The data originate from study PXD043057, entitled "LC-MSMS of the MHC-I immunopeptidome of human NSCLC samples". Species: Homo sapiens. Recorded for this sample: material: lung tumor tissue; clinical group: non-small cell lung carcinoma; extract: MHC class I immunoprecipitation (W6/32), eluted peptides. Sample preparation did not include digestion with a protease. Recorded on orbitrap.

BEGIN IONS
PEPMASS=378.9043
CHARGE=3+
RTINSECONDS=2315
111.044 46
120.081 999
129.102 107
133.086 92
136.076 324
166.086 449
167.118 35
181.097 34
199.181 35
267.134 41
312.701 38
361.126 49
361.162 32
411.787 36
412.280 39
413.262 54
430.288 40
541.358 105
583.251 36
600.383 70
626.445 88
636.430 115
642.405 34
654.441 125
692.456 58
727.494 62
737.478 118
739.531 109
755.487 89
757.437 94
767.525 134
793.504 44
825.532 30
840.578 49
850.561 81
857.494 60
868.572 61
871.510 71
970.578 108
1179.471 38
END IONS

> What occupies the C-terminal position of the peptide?
It is phenylalanine (F).

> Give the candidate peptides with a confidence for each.
  RQKKLLTTF [0.99]

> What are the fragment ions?
120.081 (imm. F) | 166.086 (y1) | 267.134 (y2) | 413.262 (b3) | 541.358 (b4) | 626.445 (a5) | 636.430 (b5-H2O) | 654.441 (b5) | 739.531 (a6) | 767.525 (b6) | 840.578 (a7) | 850.561 (b7-H2O) | 868.572 (b7)

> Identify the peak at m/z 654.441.
The peak at m/z 654.441 comes from b5, that is, the first 5 residues (RQKKL), charge 1+.